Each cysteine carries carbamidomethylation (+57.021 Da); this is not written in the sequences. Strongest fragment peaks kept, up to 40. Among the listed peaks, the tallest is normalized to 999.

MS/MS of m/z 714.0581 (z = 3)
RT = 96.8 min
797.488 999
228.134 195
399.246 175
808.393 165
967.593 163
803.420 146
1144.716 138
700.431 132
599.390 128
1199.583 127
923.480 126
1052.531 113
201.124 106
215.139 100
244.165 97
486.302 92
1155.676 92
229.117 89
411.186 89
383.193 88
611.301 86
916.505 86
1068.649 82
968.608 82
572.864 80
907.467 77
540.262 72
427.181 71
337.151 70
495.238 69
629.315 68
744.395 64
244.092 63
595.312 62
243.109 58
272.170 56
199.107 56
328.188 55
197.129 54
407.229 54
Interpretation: ELDSLALNQSTGLPTLTLPR with an M+1 precursor (confidence 0.70); else ELDSLALN[Deamidated]QSTGLPTLTLPR (confidence 0.15); else ELDSLALNQ[Deamidated]STGLPTLTLPR (confidence 0.10)
Taxon: Homo sapiens; Neutral mass: 2139.152 Da (M+1 peak)
Annotated peaks (best match):
797.488 999 = y7
228.134 195 = int LN
399.246 175 = y7++
808.393 165 = n/a
967.593 163 = y9
803.420 146 = n/a
1144.716 138 = n/a
700.431 132 = y6
599.390 128 = y5
1199.583 127 = n/a
923.480 126 = n/a
1052.531 113 = n/a
201.124 106 = int SL
215.139 100 = a2
244.165 97 = n/a
486.302 92 = y4
1155.676 92 = y11
229.117 89 = int LD
411.186 89 = n/a
383.193 88 = n/a
611.301 86 = b6-H2O
916.505 86 = n/a
1068.649 82 = y10
968.608 82 = n/a
572.864 80 = n/a
907.467 77 = n/a
540.262 72 = b5-H2O
427.181 71 = b4-H2O
337.151 70 = n/a
495.238 69 = n/a
629.315 68 = b6
744.395 64 = n/a
244.092 63 = n/a
595.312 62 = n/a
243.109 58 = int NQ
272.170 56 = y2
199.107 56 = int PT
328.188 55 = n/a
197.129 54 = n/a
407.229 54 = n/a

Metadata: The sample was taken from Homo sapiens. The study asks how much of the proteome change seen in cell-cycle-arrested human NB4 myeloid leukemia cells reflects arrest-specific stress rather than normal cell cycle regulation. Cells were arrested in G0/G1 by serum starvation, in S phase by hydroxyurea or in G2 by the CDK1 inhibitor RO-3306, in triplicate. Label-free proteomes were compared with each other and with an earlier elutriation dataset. Recorded for this sample: strain: NB4; material: cells; medium: RPMI-1640; method: label-free nanoLC-MS/MS, Q Exactive, Top10 HCD. Digestion: trypsin. Precursor fragmentation: HCD.